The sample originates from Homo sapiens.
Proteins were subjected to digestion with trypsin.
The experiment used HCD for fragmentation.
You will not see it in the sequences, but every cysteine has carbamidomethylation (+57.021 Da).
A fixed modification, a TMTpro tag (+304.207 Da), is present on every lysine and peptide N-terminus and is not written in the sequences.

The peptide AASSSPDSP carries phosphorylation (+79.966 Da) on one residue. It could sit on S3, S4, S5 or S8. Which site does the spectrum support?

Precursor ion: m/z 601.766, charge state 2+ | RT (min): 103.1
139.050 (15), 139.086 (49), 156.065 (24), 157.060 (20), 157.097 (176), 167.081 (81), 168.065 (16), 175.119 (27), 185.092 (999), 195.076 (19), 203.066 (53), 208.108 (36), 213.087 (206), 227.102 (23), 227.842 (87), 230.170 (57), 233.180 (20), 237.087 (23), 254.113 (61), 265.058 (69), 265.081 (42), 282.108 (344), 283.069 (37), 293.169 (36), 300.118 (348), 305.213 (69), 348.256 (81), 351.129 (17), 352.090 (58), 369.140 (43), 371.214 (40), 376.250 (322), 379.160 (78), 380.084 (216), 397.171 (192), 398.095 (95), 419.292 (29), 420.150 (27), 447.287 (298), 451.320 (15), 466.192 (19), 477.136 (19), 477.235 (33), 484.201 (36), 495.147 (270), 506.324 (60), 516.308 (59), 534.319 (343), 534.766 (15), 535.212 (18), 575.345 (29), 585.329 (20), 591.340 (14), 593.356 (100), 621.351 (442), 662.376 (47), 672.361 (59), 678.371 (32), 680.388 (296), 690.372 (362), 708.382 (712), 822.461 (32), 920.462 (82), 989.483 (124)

The modification must be on S8, not on S5, to fit y3 at 398.095, y4 at 495.147 and b5 at 708.382. The modification must be on S8, not on S4, to fit y4 at 495.147, b4 at 621.351 and b5 at 708.382. A modification at S8 accounts for b3 at 534.319, b4 at 621.351 and b5 at 708.382, whereas one at S3 does not. The modification sits at S8, so the peptide is AASSSPDS[Phospho]P.

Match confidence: 99%
Explained peaks: 283.069 = y2; 398.095 = y3; 495.147 = y4; 376.250 = b1; 447.287 = b2; 534.319 = b3; 621.351 = b4; 708.382 = b5; 920.462 = b7; 185.092 = y2-H3PO4; 265.058 = y2-H2O; 300.118 = y3-H3PO4; 380.084 = y3-H2O; 397.171 = y4-H3PO4; 477.136 = y4-H2O; 484.201 = y5-H3PO4; 516.308 = b3-H2O; 690.372 = b5-H2O; 989.483 = b8-H3PO4; 348.256 = a1; 419.292 = a2; 506.324 = a3; 593.356 = a4; 680.388 = a5; 213.087 = internal-PD; 305.213 = whole tag